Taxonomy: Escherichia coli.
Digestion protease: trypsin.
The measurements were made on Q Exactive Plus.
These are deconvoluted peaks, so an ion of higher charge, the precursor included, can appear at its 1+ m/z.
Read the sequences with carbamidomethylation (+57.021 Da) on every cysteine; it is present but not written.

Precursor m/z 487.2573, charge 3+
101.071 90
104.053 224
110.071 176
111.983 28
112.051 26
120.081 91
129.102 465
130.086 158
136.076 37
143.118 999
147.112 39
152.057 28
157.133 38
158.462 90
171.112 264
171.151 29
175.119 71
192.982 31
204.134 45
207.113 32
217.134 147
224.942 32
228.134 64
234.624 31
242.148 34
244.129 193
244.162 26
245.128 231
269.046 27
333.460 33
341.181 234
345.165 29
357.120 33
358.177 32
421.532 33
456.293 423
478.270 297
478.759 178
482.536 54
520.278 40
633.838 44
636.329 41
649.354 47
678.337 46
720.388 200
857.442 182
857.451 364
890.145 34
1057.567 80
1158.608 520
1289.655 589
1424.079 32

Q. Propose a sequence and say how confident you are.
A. GLMTTVHATTATQK
How sure: 99%

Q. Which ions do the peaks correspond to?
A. 101.071 Imm-Q, 104.053 Imm-M, 110.071 Imm-H, 129.102 y1-18, 130.086 y1-17, 143.118 a2, 147.112 y1, 171.112 b2, 478.759 y9^2, 520.278 y10-18^2, 636.329 y12-18^2, 649.354 y6, 720.388 y7, 857.451 y8, 1057.567 y10, 1158.608 y11, 1289.655 y12

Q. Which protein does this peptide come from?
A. Glyceraldehyde-3-phosphate dehydrogenase A (gapA, P0A9B4), residues 171 to 184.

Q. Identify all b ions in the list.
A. b2.